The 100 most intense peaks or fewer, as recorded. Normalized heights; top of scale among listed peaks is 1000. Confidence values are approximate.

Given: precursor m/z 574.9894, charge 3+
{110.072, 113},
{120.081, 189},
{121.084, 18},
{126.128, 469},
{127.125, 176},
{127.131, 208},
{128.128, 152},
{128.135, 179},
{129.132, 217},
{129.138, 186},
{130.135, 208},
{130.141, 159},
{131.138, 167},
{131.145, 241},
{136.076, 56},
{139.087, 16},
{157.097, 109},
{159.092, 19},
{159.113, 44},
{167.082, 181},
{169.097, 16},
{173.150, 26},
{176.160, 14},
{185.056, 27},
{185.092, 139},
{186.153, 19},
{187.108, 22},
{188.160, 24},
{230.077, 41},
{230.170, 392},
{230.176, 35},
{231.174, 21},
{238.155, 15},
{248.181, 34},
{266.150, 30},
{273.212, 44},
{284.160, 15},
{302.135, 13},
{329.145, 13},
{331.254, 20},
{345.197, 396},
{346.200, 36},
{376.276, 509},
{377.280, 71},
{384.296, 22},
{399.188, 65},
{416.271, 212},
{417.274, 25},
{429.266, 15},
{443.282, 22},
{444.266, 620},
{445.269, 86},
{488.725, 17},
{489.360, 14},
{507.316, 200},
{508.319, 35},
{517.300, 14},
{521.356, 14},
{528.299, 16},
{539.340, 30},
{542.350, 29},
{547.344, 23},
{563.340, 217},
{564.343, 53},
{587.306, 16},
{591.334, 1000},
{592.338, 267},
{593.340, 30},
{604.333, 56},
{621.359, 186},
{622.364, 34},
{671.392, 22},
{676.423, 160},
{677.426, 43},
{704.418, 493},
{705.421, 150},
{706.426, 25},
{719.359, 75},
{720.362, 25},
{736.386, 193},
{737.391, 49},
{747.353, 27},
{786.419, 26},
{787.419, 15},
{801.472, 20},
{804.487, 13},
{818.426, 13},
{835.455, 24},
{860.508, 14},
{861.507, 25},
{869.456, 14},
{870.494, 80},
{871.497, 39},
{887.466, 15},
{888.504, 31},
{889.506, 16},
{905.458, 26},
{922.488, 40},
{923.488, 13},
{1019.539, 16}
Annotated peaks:
- 376.276: y1
- 507.316: y2
- 621.359: y3
- 736.386: y4
- 835.455: y5
- 922.488: y6
- 1019.539: y7
- 345.197: b1
- 444.266: b2
- 591.334: b3
- 704.418: b4
- 801.472: b5
- 888.504: b6
- 604.333: y3-NH3
- 719.359: y4-NH3
- 818.426: y5-NH3
- 905.458: y6-NH3
- 870.494: b6-H2O
- 416.271: a2
- 563.340: a3
- 676.423: a4
- 860.508: a6
- 157.097: PS-CO internal
- 159.113: SV-CO internal
- 167.082: PS-H2O internal
- 169.097: SV-H2O internal
- 185.092: PS internal
- 187.108: SV internal
- 230.077: DN internal
- 266.150: PSV-H2O internal
- 284.160: PSV internal
- 302.135: SVD internal
- 329.145: VDN internal
- 399.188: PSVD internal
- 120.081: immonium F
- 230.170: intact tag
- 126.128: tag reporter
- 127.125: tag reporter
- 127.131: tag reporter
- 128.128: tag reporter
- 128.135: tag reporter
- 129.132: tag reporter
- 129.138: tag reporter
- 130.135: tag reporter
- 130.141: tag reporter
- 131.138: tag reporter
- 131.145: tag reporter
- 121.084: immonium F isotope
- 231.174: intact tag isotope
- 346.200: b1 isotope
- 377.280: y1 isotope
- 417.274: a2 isotope
- 445.269: b2 isotope
- 508.319: y2 isotope
- 564.343: a3 isotope
- 592.338: b3 isotope
- 593.340: b3 2nd isotope
- 622.364: y3 isotope
- 677.426: a4 isotope
- 705.421: b4 isotope
- 706.426: b4 2nd isotope
- 720.362: y4-NH3 isotope
- 737.391: y4 isotope
- 871.497: b6-H2O isotope
- 889.506: b6 isotope
- 923.488: y6 isotope
Candidate: [TMT6plex]-DVFLPSVDNMK[TMT6plex], very strong, 99%
Modifications: a TMT 6/10/11-plex tag on the N-terminus and a TMT 6/10/11-plex tag on K11; Chemical formula: C72[13C]8H129N15[15N]2O22S; Calculated monoisotopic mass: 1721.9428 Da; Precursor mass error: +2.1 ppm; Backbone bonds with an ion: 10 of 10; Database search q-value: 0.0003; Species: Homo sapiens; Order not shown by the fragments: none

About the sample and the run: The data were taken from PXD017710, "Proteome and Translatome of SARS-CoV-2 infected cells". The material is from Homo sapiens. The sample: run type: fraction series; material: cells; fraction: 5. Proteolysis: trypsin. Spectra were recorded on Q Exactive HF using HCD fragmentation.